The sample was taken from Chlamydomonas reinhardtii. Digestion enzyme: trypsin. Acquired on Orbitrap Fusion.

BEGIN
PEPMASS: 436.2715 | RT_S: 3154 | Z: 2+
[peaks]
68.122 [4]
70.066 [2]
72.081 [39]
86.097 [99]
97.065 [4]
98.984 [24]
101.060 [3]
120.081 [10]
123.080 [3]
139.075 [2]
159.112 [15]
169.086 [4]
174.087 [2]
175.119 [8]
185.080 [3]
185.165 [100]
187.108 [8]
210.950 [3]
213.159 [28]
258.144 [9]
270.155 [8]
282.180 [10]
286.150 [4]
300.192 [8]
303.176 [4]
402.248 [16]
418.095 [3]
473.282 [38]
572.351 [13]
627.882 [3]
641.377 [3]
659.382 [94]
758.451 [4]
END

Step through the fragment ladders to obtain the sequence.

The precursor is at m/z 436.2715, its charge is 2+, and its neutral mass is 870.528 Da.

y series read C-terminus first; origin at water plus a proton (19.018):
y1 175.119: +156.101 = R
y? 303.176: +128.057 = a mass that would fit Q, or A + G
y? 402.248: +99.072 = V
y? 473.282: +71.034 = A
y? 572.351: +99.069 = V
y? 659.382: +87.031 = S
y? 758.451: +99.069 = V
Step from the final y ion to the whole peptide (MH+): 113.08 = L/I

Stepping through the b ions from the N-terminus, beginning from a proton (1.007):
b2 213.159: +212.152 = a mass that would fit L/I + V
b3 300.192: +87.033 = S

That gives LVSVAV(128.057 Da)R; these steps do not settle the rest. Any L could be I.

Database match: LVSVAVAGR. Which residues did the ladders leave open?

Gap 128.057 -> AG (128.059)
The peptide's calculated mass is 870.529 Da.

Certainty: 99%
Explained peaks:
mz,ion
175.12,y1 +R
303.18,y3 +AG
402.25,y4 +V
473.28,y5 +A
572.35,y6 +V
659.38,y7 +S
758.45,y8 +V
213.16,b2 +LV
300.19,b3 +S
286.15,y3-NH3
641.38,y7-H2O
282.18,b3-H2O
185.17,a2
159.11,internal-VS-CO
187.11,internal-VS
258.14,internal-SVA
72.08,imm. V
86.10,imm. L/I